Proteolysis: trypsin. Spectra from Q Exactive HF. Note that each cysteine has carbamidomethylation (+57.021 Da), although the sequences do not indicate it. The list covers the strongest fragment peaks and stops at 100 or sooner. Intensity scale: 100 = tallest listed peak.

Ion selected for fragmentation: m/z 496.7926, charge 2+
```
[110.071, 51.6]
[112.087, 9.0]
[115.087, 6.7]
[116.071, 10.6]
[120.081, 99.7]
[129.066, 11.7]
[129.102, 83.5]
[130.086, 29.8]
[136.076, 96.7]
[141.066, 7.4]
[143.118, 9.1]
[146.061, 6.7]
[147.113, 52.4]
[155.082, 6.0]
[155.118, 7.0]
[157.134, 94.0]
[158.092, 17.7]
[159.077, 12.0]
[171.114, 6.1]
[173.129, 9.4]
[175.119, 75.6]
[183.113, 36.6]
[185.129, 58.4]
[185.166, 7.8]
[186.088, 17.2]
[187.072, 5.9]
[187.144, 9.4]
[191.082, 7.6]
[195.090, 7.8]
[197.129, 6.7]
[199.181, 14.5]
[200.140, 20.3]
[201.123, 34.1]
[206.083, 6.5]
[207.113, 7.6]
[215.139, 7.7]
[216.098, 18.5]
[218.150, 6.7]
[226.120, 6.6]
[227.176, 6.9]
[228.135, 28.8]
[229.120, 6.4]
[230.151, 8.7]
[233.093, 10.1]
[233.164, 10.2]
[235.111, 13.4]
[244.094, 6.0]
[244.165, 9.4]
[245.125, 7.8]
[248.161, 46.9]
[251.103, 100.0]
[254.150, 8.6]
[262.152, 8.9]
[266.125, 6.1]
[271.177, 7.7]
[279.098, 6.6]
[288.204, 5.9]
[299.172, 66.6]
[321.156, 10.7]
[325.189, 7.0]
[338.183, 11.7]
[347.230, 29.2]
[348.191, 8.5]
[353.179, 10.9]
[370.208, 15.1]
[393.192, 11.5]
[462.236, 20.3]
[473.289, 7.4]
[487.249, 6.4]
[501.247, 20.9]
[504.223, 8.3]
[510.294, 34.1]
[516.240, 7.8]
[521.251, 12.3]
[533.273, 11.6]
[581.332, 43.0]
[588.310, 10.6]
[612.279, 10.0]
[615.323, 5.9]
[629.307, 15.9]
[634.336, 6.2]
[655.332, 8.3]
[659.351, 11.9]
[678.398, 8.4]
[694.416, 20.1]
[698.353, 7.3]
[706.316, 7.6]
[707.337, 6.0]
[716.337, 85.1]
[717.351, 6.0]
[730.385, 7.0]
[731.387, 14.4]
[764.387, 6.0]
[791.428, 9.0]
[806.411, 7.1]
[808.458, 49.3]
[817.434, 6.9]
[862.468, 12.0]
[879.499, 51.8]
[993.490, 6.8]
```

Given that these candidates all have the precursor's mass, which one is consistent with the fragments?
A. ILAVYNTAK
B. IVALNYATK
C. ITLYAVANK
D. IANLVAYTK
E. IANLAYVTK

E - IANLAYVTK.

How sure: almost certain
Assigned peaks:
m/z 129.10: y1-H2O+
m/z 130.09: y1-NH3+
m/z 136.08: imm Y
m/z 147.11: y1+
m/z 157.13: a2+
m/z 185.13: b2+
m/z 230.15: y2-H2O+
m/z 248.16: y2+
m/z 271.18: a3+
m/z 299.17: b3+
m/z 347.23: y3+
m/z 348.19: int LAY
m/z 370.21: int ANLA
m/z 462.24: int NLAY
m/z 510.29: y4+
m/z 581.33: y5+
m/z 694.42: y6+
m/z 791.43: y7-NH3+
m/z 808.46: y7+
m/z 862.47: y8-NH3+
m/z 879.50: y8+